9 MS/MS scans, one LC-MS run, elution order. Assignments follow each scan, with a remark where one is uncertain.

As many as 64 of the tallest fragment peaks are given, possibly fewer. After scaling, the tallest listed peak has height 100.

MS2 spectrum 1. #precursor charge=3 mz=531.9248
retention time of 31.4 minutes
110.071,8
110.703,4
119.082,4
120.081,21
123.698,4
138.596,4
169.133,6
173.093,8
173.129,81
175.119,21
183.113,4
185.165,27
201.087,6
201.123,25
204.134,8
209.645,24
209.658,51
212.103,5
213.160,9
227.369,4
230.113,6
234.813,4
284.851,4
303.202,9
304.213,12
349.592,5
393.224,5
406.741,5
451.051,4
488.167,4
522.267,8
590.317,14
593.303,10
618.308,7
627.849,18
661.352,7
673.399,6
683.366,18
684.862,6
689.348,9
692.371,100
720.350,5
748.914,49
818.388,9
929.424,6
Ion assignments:
| m/z | ion |
|---|---|
| 204.134 | y2 |
| 303.202 | y3 |
| 618.308 | y6 |
| 689.348 | y7 |
| 818.388 | y8 |
| 201.123 | b2 |
| 929.424 | y9-NH3 |
| 183.113 | b2-H2O |
| 173.129 | a2 |
Candidates:
  SLSSTATQEAS[Formyl]AEVGK | 30%
  other | 70%

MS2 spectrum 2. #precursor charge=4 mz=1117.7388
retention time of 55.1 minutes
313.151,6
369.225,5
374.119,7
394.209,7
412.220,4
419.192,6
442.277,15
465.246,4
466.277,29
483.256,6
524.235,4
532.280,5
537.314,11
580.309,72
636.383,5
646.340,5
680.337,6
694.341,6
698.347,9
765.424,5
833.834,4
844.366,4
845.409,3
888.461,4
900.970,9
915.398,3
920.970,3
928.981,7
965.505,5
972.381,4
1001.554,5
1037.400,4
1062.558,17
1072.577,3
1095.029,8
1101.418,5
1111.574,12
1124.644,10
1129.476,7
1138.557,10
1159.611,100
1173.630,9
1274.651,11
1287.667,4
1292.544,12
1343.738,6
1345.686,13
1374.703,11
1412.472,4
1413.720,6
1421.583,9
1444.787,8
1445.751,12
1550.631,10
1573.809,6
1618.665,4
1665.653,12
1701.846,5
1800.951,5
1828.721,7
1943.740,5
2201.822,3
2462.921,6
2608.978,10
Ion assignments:
| m/z | ion |
|---|---|
| 369.225 | y3 |
| 466.277 | y4 |
| 537.314 | y5 |
| 636.383 | y6 |
| 765.424 | y7 |
| 965.505 | y9 |
| 483.256 | y9²⁺ |
| 1062.558 | y10 |
| 1159.611 | y11 |
| 580.309 | y11²⁺ |
| 1287.667 | y12 |
| 1374.703 | y13 |
| 1445.751 | y14 |
| 928.981 | y18²⁺ |
| 419.192 | b4 |
| 532.280 | b5 |
| 1129.476 | b10 |
| 1292.544 | b11 |
| 1421.583 | b12 |
| 1550.631 | b13 |
| 1665.653 | b14 |
| 1828.721 | b15 |
| 1943.740 | b16 |
| 972.381 | b16²⁺ |
| 2201.822 | b18 |
| 1101.418 | b18²⁺ |
| 2608.978 | b21 |
| 313.151 | internal PQS |
| 374.119 | internal EED |
| 394.209 | internal QPPA |
| 412.220 | internal PQSV |
| 524.235 | internal PPAEE |
Candidates:
  DFVGISEHDEYEEDYDEEMEFPQSVASQPPAEEVAPPPR isolated at M+3 | 99%
Explained intensity: 66%
Source protein: Cell division protein SepF (sepF, P73376)
Species: Synechocystis sp.

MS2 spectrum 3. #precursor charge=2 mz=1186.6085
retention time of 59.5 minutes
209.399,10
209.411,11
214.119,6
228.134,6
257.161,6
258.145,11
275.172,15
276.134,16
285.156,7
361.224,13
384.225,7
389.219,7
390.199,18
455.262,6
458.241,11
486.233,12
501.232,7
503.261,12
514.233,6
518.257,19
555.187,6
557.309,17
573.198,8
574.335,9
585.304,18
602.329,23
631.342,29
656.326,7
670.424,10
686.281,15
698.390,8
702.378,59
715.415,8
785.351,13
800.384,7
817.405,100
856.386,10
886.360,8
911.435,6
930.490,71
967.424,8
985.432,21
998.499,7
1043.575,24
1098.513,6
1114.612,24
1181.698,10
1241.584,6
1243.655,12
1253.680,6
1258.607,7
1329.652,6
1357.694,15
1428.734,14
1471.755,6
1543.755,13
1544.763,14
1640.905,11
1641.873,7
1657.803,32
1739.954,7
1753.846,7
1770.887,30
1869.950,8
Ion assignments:
| m/z | ion |
|---|---|
| 275.172 | y2 |
| 390.199 | y3 |
| 518.257 | y4 |
| 631.342 | y5 |
| 702.378 | y6 |
| 817.405 | y7 |
| 930.490 | y8 |
| 1043.575 | y9 |
| 1114.612 | y10 |
| 1243.655 | y11 |
| 1357.694 | y12 |
| 1428.734 | y13 |
| 1543.755 | y14 |
| 1657.803 | y15 |
| 1770.887 | y16 |
| 1869.950 | y17 |
| 276.134 | b3 |
| 389.219 | b4 |
| 503.261 | b5 |
| 602.329 | b6 |
| 715.415 | b7 |
| 1258.607 | b12 |
| 1329.652 | b13 |
| 257.161 | y2-H2O |
| 258.145 | y2-NH3 |
| 501.232 | y4-NH3 |
| 800.384 | y7-NH3 |
| 1753.846 | y16-NH3 |
| 486.233 | b5-NH3 |
| 585.304 | b6-NH3 |
| 698.390 | b7-NH3 |
| 998.499 | b10-NH3 |
| 1241.584 | b12-NH3 |
| 361.224 | a4 |
| 574.335 | a6 |
| 214.119 | internal NV |
| 228.134 | internal LN |
| 285.156 | internal GLN |
| 384.225 | internal GLNV |
| 1544.763 | y14 isotope |
Candidates:
  FAGLNVLNDANEAIIN[Deamidated]ALQDQK | 99%
Mass error: +0.2 ppm
Explained intensity: 76%
Source protein: Isoleucine--tRNA ligase (ileS, P73505)
Species: Synechocystis sp.

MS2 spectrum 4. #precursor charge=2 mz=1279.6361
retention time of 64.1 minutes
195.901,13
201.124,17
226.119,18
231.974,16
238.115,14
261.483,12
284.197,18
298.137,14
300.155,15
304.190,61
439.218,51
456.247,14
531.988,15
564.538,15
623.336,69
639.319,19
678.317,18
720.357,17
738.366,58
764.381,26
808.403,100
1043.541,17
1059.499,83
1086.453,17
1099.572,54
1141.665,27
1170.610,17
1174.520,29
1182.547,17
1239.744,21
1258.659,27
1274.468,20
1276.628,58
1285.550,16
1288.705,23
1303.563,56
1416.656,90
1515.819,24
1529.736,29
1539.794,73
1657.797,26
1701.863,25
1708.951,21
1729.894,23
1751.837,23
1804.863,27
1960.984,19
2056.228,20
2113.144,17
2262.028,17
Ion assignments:
| m/z | ion |
|---|---|
| 439.218 | y3 |
| 623.336 | y5 |
| 738.366 | y6 |
| 1059.499 | y9 |
| 1174.520 | y10 |
| 1303.563 | y11 |
| 1416.656 | y12 |
| 1529.736 | y13 |
| 1657.797 | y14 |
| 1804.863 | y15 |
| 456.247 | b4 |
| 720.357 | y6-H2O |
| 1285.550 | y11-H2O |
| 201.124 | a2 |
| 300.155 | internal N[Deamidated]AI |
Candidates:
  EVLNQGLFQIIEN[Deamidated]GTYN[Deamidated]AIYEK | 99%
Mass error: -0.5 ppm
Explained intensity: 39%
Source protein: Glutamine-binding periplasmic protein/glutamine transport system permease protein (glnH/glnP, P73544)
Species: Synechocystis sp.

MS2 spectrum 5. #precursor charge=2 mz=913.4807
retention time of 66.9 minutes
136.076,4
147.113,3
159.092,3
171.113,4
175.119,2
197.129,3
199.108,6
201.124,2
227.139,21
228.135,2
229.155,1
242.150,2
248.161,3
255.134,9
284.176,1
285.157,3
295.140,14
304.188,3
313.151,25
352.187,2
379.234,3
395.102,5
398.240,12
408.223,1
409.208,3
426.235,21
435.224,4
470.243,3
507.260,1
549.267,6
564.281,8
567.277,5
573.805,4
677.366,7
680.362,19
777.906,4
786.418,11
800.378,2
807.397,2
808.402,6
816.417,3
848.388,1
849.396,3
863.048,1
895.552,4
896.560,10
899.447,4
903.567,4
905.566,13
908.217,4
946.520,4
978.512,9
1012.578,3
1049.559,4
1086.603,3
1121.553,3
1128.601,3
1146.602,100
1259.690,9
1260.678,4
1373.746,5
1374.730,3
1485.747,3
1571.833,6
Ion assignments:
| m/z | ion |
|---|---|
| 147.113 | y1 |
| 248.161 | y2 |
| 507.260 | y4 |
| 564.281 | y5 |
| 677.366 | y6 |
| 808.402 | y7 |
| 978.512 | y9 |
| 1049.559 | y10 |
| 1146.602 | y11 |
| 573.805 | y11²⁺ |
| 1259.690 | y12 |
| 1571.833 | y15 |
| 786.418 | y15²⁺ |
| 255.134 | b2 |
| 352.187 | b3 |
| 567.277 | b5 |
| 680.362 | b6 |
| 1128.601 | y11-H2O |
| 777.906 | y15-NH3²⁺ |
| 435.224 | b4-H2O |
| 549.267 | b5-H2O |
| 227.139 | a2 |
| 171.113 | internal GL |
| 199.108 | internal PT |
| 201.124 | internal VT |
| 228.135 | internal NL |
| 242.150 | internal AGL |
| 295.140 | internal PTN-H2O |
| 313.151 | internal PTN |
| 426.235 | internal LPTN |
| 470.243 | internal PAGLM |
Candidates:
  [Delta:H(2)C(2)]-DLPTNLPAGLMLGC[Carbamidomethyl]VTK | 90%
Mass error: -0.5 ppm
Explained intensity: 72%
Source protein: Porphobilinogen deaminase (hemC, P73660)
Species: Synechocystis sp.

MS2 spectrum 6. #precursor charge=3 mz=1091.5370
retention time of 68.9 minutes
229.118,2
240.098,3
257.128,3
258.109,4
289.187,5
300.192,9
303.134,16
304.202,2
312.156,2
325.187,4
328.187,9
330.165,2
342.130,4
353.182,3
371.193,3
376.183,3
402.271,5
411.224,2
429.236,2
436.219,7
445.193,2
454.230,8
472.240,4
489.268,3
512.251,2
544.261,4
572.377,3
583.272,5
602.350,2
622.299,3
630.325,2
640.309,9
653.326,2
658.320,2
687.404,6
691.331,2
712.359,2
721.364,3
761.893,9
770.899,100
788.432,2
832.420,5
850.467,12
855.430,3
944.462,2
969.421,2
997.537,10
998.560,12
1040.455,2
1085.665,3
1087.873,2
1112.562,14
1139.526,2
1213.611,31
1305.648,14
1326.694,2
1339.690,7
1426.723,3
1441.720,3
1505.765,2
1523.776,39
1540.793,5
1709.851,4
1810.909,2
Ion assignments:
| m/z | ion |
|---|---|
| 832.420 | y7 |
| 1305.648 | y11 |
| 653.326 | y11²⁺ |
| 944.462 | y16²⁺ |
Candidates:
  TYGDYFPQVLTVPEDLQPTFQPFSEQPK isolated at M+1 | 30%
  other | 70%

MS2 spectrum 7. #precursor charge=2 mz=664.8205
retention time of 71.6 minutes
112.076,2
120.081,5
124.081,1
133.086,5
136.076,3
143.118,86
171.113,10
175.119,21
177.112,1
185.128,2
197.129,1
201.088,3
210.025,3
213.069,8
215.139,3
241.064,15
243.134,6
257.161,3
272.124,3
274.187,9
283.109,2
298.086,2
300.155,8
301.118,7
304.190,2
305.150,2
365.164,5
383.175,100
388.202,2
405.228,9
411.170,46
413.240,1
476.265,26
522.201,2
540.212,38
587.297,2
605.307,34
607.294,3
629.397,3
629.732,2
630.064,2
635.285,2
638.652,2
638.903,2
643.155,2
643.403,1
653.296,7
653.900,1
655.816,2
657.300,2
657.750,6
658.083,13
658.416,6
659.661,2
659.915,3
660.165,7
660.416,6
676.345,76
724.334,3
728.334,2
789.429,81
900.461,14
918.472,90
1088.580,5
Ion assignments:
| m/z | ion |
|---|---|
| 175.119 | y1 |
| 274.187 | y2 |
| 405.228 | y3 |
| 476.265 | y4 |
| 605.307 | y5 |
| 676.345 | y6 |
| 789.429 | y7 |
| 918.472 | y8 |
| 1088.580 | y10 |
| 241.064 | b2 |
| 298.086 | b3 |
| 411.170 | b4 |
| 540.212 | b5 |
| 653.296 | b6 |
| 724.334 | b7 |
| 257.161 | y2-NH3 |
| 388.202 | y3-NH3 |
| 587.297 | y5-H2O |
| 900.461 | y8-H2O |
| 522.201 | b5-H2O |
| 635.285 | b6-H2O |
| 213.069 | a2 |
| 383.175 | a4 |
| 655.816 | p-H2O²⁺ |
| 143.118 | internal GI-CO |
| 171.113 | internal GI |
| 185.128 | internal LA |
| 201.088 | internal AE |
| 215.139 | internal IE-CO |
| 243.134 | internal IE |
| 272.124 | internal AEA |
| 300.155 | internal GIE |
| 413.240 | internal GIEL |
Candidates:
  C[Pyro-carbamidomethyl]PGIELAEAMVR | 75%
  other | 25%

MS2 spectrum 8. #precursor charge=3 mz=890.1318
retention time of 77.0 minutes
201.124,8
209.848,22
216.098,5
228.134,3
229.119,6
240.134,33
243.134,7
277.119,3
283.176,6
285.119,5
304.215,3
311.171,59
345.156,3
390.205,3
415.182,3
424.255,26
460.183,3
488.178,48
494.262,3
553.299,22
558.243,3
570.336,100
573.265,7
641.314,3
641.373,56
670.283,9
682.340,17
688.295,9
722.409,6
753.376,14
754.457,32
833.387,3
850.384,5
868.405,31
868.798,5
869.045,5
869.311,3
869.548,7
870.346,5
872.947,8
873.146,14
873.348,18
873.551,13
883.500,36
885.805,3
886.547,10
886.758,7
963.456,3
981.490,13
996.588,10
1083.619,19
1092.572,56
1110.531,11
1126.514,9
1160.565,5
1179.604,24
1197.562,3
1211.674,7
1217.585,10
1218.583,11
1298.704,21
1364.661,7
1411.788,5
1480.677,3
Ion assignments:
| m/z | ion |
|---|---|
| 570.336 | y5 |
| 641.373 | y6 |
| 754.457 | y7 |
| 883.500 | y8 |
| 996.588 | y9 |
| 1083.619 | y10 |
| 1211.674 | y11 |
| 1298.704 | y12 |
| 1411.788 | y13 |
| 1179.604 | y21²⁺ |
| 240.134 | b3 |
| 311.171 | b4 |
| 424.255 | b5 |
| 553.299 | b6 |
| 682.340 | b7 |
| 753.376 | b8 |
| 868.405 | b9 |
| 981.490 | b10 |
| 1110.531 | b11 |
| 283.176 | a4 |
| 201.124 | internal IS |
| 216.098 | internal SQ |
| 228.134 | internal QV |
| 229.119 | internal DI |
| 243.134 | internal LE |
| 277.119 | internal EF |
| 390.205 | internal IEF |
Candidates:
  [Delta:H(2)C(2)]-AAAALEEADIEFISQSLELAPAQVR | 90%
Mass error: -0.7 ppm
Explained intensity: 63%
Source protein: Uncharacterized protein slr0039 (slr0039, Q55458)
Species: Synechocystis sp.

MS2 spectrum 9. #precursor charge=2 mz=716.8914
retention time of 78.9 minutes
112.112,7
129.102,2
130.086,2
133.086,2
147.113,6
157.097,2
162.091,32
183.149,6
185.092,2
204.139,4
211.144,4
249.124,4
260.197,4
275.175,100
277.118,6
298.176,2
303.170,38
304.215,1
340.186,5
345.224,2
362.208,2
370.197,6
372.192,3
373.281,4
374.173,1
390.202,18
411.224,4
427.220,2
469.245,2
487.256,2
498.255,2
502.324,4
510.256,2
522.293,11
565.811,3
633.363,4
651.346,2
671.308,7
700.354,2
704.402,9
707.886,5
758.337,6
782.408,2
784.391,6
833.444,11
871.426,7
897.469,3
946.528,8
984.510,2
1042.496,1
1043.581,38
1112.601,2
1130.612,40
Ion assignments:
| m/z | ion |
|---|---|
| 147.113 | y1 |
| 260.197 | y2 |
| 373.281 | y3 |
| 502.324 | y4 |
| 633.363 | y5 |
| 704.402 | y6 |
| 833.444 | y7 |
| 946.528 | y8 |
| 1043.581 | y9 |
| 522.293 | y9²⁺ |
| 1130.612 | y10 |
| 565.811 | y10²⁺ |
| 303.170 | b2 |
| 390.202 | b3 |
| 487.256 | b4 |
| 129.102 | y1-H2O |
| 130.086 | y1-NH3 |
| 1112.601 | y10-H2O |
| 372.192 | b3-H2O |
| 469.245 | b4-H2O |
| 782.408 | b7-H2O |
| 1042.496 | b9-H2O |
| 112.112 | a1 |
| 275.175 | a2 |
| 362.208 | a3 |
| 707.886 | p-H2O²⁺ |
| 157.097 | internal SP-CO |
| 183.149 | internal PL-CO |
| 185.092 | internal SP |
| 211.144 | internal PL |
| 298.176 | internal SPL |
| 340.186 | internal PLE |
| 374.173 | internal MEL |
| 411.224 | internal PLEA |
| 427.220 | internal SPLE |
| 671.308 | internal PLEAME |
Candidates:
  [Delta:H(2)C(2)]-LYSPLEAMELLK | 65%
  other | 35%

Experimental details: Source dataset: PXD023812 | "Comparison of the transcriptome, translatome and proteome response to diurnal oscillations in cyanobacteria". Source organism: Synechocystis sp. PCC 6803 substr. GT-I. Sample conditions: strain: PCC 6803 substrain GT-I; material: cells; medium: BG-11; setting: turbidostat photobioreactor, artificial day-night light regime, 7% CO2. Cleavage enzyme: trypsin. Precursors were fragmented using HCD; instrument: Q Exactive HF.